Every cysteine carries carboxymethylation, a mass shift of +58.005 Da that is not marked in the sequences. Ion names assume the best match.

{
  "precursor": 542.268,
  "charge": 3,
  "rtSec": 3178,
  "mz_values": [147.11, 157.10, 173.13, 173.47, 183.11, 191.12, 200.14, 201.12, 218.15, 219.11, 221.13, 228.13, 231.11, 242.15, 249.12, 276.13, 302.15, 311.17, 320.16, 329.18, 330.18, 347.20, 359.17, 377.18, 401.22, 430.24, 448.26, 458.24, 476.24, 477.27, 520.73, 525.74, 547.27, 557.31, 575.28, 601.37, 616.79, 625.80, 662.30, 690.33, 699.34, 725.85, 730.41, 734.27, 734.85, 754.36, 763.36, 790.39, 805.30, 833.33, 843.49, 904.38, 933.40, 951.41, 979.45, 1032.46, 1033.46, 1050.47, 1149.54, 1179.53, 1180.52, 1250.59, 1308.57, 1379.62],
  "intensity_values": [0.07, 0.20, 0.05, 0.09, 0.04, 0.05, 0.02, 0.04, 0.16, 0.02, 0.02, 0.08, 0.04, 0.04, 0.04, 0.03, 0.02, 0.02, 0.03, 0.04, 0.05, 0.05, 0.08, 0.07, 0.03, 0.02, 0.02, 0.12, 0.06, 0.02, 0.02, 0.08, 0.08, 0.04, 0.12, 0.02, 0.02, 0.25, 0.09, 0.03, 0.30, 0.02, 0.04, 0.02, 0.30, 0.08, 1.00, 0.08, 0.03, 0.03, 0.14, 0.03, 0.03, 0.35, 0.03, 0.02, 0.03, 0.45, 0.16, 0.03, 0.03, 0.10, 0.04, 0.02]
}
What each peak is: 763.36 y14^2, 1050.47 y9, 951.41 y8, 734.85 y13^2, 699.34 y12^2, 625.80 y11^2, 157.10 b2, 218.15 y2, 458.24 b5-18, 575.28 b11^2, 1250.59 y11, 662.30 y6, 547.27 y5, 790.39 y7, 525.74 y9^2, 228.13 b3, 754.36 y14-18^2, 377.18 internal GAFT, 147.11 y1, 191.12 internal AF-28, 231.11 internal FT-18, 329.18 y3-18, 557.31 b6-18, 201.12 y2-17, 249.12 internal FT, 276.13 internal GAF, 690.33 y12-18^2, 320.16 internal AFT, 1033.46 y9-17, 933.40 y8-18, 725.85 y13-18^2, 302.15 internal AFT-18, 221.13 internal FT-28, 200.14 a3, 1032.46 y9-18, 616.79 y11-18^2, 219.11 internal AF
Rank 1: VGAFTVVCKDAEEAK
Conf.: confident, 99%
Elemental formula: C70H113N17O25S; Share of listed intensity explained: 79%; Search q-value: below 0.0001; Measured neutral mass: 1623.782 Da; Stretches of unproven order: T5-V6

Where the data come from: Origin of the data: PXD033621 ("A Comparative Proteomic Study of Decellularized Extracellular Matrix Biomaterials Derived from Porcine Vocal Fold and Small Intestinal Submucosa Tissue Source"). Sample source (organism): Sus scrofa. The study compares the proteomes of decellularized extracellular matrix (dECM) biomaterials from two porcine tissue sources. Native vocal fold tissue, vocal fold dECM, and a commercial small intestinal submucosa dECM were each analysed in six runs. Sample details: material: vocal fold; treatment: native (not decellularized). Cleavage enzyme: trypsin. The instrument used was Orbitrap Fusion.